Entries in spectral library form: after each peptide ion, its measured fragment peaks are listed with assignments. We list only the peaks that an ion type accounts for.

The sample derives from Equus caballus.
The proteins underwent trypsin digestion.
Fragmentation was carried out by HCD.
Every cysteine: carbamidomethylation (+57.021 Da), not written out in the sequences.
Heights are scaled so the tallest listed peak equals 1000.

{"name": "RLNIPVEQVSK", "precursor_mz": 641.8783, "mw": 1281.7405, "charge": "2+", "moz": [147.113, 169.134, 197.129, 216.134, 234.145, 240.097, 258.107, 297.690, 326.172, 333.213, 384.235, 411.745, 444.247, 454.231, 461.271, 469.326, 480.291, 497.319, 665.445, 693.440, 794.492, 805.452, 822.487, 922.552, 950.542, 1021.619, 1049.610, 1108.648, 1136.633], "I": [727, 53, 178, 230, 1000, 68, 89, 309, 181, 229, 112, 82, 81, 215, 97, 352, 55, 531, 232, 719, 180, 66, 1000, 97, 861, 698, 196, 82, 204], "assignment": ["y1", "int PV-CO", "int PV", "y2-H2O", "y2", "int EQ-H2O", "int EQ", "b5(2+)", "int PVE", "y3", "b3", "b7(2+)", "y4-NH3", "int PVEQ", "y4", "a4", "b4-NH3", "b4", "a6", "b6", "a7", "b7-NH3", "b7", "a8", "b8", "a9", "b9", "a10", "b10"]}
How sure: confident, 99%

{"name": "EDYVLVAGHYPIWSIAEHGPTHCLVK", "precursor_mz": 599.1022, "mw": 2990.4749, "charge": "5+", "moz": [147.113, 159.092, 173.128, 183.149, 185.165, 195.088, 201.123, 211.144, 213.160, 217.082, 227.066, 235.144, 245.077, 246.182, 263.138, 266.125, 273.134, 274.119, 301.129, 358.151, 365.194, 390.130, 408.141, 429.188, 489.198, 519.296, 524.772, 602.282, 624.811, 639.326, 656.354, 681.353, 708.349, 724.869, 817.909, 854.456, 911.478, 922.978, 1004.507, 1005.012, 1048.534, 1147.536, 1177.584, 1248.612], "I": [151, 1000, 184, 150, 469, 178, 85, 76, 166, 91, 189, 311, 236, 137, 109, 403, 72, 83, 93, 148, 141, 247, 148, 287, 318, 142, 312, 175, 281, 147, 85, 143, 73, 392, 247, 231, 511, 300, 73, 102, 205, 73, 71, 128], "assignment": ["y1", "immonium W", "int SI-CO", "int PI-CO", "int VL-CO", "int GH", "int SI", "int PI", "int VL", "a2", "b2-H2O", "int YV-CO", "b2", "y2", "int YV", "int AGH", "int HY-CO", "int WS", "int HY", "int GHY", "int VAGH", "b3-H2O", "b3", "int AGHY", "b4-H2O", "y4", "y9(2+)", "b5-H2O", "y11(2+)", "y5-NH3", "y5", "y12(2+)", "int PTHCLV", "y13(2+)", "y14(2+)", "y7", "y8", "y16(2+)", "y17(2+)", "y17(2+) isotope", "y9", "b10", "y10", "y11"]}
How sure: confident, 99%

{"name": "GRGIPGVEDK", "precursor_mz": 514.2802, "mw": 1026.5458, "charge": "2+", "moz": [147.113, 155.082, 197.104, 214.130, 217.083, 244.129, 245.077, 245.114, 254.126, 254.149, 262.140, 269.659, 271.151, 356.240, 373.169, 383.194, 384.236, 391.182, 498.221, 538.311, 609.384, 637.377, 644.327, 738.425, 766.422, 814.431, 881.449], "I": [880, 96, 225, 63, 216, 58, 171, 51, 68, 112, 876, 49, 189, 383, 403, 169, 380, 161, 207, 789, 1000, 527, 398, 675, 520, 55, 585], "assignment": ["y1", "int PG", "b2-NH3", "b2", "int ED-CO", "y2-H2O", "int ED", "y2-NH3", "b3-NH3", "int PGV", "y2", "b6(2+)", "b3", "a4", "y3-H2O", "int PGVE", "b4", "y3", "int PGVED", "b6", "a7", "b7", "y6", "a8", "b8", "y8", "b9"]}
How sure: confident, 99%

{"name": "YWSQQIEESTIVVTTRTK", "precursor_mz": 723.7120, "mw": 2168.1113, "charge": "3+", "moz": [147.113, 159.092, 187.144, 197.129, 201.124, 214.156, 215.139, 216.097, 242.150, 243.135, 259.093, 322.156, 344.156, 350.150, 404.261, 457.239, 505.309, 606.357, 682.378, 693.302, 705.426, 787.472, 793.940, 794.441, 804.495, 910.495, 917.591, 935.432, 1018.636, 1105.656, 1234.708, 1363.748, 1476.840], "I": [175, 585, 123, 107, 142, 66, 231, 227, 59, 53, 116, 745, 318, 367, 117, 106, 167, 676, 57, 114, 873, 117, 112, 150, 1000, 135, 229, 58, 219, 326, 281, 434, 208], "assignment": ["y1", "immonium W", "int TI-CO", "int TI-H2O", "int VT", "int QI-CO", "int TI", "int SQ", "int QI", "int IE", "int EE", "a2", "int SQQ", "b2", "y3", "int SQQI", "y4", "y5", "y12(2+)", "b5", "y6", "y7-NH3", "y14-H2O(2+)", "y14-NH3(2+)", "y7", "y16(2+)", "y8", "b7", "y9", "y10", "y11", "y12", "y13"]}
How sure: confident, 99%

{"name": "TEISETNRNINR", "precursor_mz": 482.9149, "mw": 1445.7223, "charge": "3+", "moz": [175.119, 203.103, 231.094, 289.161, 444.242, 552.282, 599.819, 600.314, 608.823, 673.342, 870.456], "I": [420, 1000, 345, 89, 212, 634, 93, 96, 816, 164, 138], "assignment": ["y1", "a2", "b2", "y2", "y7(2+)", "y9(2+)", "y10-H2O(2+)", "y10-NH3(2+)", "y10(2+)", "y11(2+)", "y7-NH3"]}
How sure: confident, 99%